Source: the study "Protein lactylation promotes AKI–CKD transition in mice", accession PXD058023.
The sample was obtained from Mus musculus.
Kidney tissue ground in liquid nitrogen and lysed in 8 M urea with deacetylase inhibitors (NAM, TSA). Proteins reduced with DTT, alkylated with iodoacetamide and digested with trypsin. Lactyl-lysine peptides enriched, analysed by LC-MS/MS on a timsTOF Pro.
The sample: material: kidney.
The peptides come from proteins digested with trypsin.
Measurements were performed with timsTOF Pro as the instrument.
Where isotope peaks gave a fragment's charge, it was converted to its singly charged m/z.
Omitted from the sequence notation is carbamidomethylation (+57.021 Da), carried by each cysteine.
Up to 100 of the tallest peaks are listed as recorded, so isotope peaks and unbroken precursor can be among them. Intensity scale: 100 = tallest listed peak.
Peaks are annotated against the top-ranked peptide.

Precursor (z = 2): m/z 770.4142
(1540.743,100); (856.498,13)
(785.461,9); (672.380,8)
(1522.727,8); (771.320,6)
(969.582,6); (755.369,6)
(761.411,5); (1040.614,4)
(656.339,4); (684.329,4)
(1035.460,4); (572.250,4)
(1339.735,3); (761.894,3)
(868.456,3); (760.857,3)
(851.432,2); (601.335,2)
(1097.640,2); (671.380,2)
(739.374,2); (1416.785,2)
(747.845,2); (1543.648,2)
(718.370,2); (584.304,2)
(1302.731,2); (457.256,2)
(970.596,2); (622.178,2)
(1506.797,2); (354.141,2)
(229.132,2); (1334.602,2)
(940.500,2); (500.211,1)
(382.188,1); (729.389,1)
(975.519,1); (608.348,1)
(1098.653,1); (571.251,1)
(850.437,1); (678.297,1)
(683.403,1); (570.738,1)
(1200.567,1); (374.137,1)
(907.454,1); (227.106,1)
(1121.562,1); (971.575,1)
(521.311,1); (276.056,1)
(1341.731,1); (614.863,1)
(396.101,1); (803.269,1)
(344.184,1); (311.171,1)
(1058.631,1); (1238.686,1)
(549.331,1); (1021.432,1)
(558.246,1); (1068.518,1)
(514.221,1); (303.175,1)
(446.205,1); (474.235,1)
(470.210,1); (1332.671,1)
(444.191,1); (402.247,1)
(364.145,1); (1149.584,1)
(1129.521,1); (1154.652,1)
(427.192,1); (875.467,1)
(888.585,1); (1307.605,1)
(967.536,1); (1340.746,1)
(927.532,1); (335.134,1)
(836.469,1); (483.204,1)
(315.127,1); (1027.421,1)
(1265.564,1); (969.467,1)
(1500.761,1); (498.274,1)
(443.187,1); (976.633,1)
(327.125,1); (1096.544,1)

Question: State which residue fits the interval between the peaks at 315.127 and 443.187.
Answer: The peaks are 128.060 apart, matching glutamine (Q) with residue mass 128.059.

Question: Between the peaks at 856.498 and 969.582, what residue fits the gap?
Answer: The step is 113.084; leucine or isoleucine (L/I) has residue mass 113.084 and matches it.

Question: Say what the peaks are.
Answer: 303.175 = y2; 315.127 = b4; 402.247 = y3; 443.187 = b5; 500.211 = b6; 549.331 = y11²⁺; 571.251 = b7; 584.304 = y5-NH3; 601.335 = y5; 656.339 = a8; 672.380 = y6; 684.329 = b8; 755.369 = b9; 761.411 = precursor-H2O²⁺; 761.894 = precursor-NH3²⁺; 785.461 = y7; 850.437 = b10-H2O; 851.432 = b10-NH3; 856.498 = y8; 868.456 = b10; 969.582 = y9; 1040.614 = y10; 1097.640 = y11; 1121.562 = b13-NH3; 1339.735 = y14; 1340.746 = y14+i

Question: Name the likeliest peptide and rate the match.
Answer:
  AEGGQGALALAQAVQR 0.99

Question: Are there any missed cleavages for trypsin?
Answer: No, none.

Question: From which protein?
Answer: C-1-tetrahydrofolate synthase, cytoplasmic (Mthfd1, Q922D8), residues 789 to 804.

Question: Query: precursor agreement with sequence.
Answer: Calculation gives m/z 770.4155, hence an error of -1.7 ppm.

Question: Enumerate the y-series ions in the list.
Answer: y2, y3, y5, y6, y7, y8, y9, y10, y11 and y14.